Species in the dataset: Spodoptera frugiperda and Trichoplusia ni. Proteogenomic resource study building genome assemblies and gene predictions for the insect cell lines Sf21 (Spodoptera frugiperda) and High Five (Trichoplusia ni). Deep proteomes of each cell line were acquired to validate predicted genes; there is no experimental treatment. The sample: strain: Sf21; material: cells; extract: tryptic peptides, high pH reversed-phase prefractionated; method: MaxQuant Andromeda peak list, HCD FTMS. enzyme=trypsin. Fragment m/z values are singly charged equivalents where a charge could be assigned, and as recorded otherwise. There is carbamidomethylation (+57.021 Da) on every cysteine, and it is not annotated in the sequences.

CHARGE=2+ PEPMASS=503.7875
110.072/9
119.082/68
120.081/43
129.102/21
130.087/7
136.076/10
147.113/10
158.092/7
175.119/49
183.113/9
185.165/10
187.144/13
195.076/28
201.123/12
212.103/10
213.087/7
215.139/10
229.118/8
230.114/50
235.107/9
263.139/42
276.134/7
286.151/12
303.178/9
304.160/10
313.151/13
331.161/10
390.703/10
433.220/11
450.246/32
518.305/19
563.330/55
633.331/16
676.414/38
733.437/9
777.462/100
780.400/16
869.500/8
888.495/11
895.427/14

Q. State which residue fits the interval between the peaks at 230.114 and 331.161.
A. Observed 101.047, residue mass 101.048, matched to threonine (T).

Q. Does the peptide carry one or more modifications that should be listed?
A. No, there is none to report.

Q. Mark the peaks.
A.
- y1 +R, 175.119
- y2 +Q, 303.178
- y3 +F, 450.246
- y4 +L, 563.330
- y5 +I, 676.414
- y6 +T, 777.462
- b2 +TQ, 230.114
- b3 +T, 331.161
- y1-NH3, 158.092
- y2-NH3, 286.151
- y3-NH3, 433.220
- y7-NH3, 888.495
- b2-H2O, 212.103
- b2-NH3, 213.087
- b3-H2O, 313.151
- internal TI-CO, 187.144
- internal TI, 215.139
- internal FQ, 276.134
- immonium F, 120.081

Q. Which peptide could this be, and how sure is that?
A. TQTILFQR (prob. 0.99)

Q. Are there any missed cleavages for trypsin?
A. Count: 0.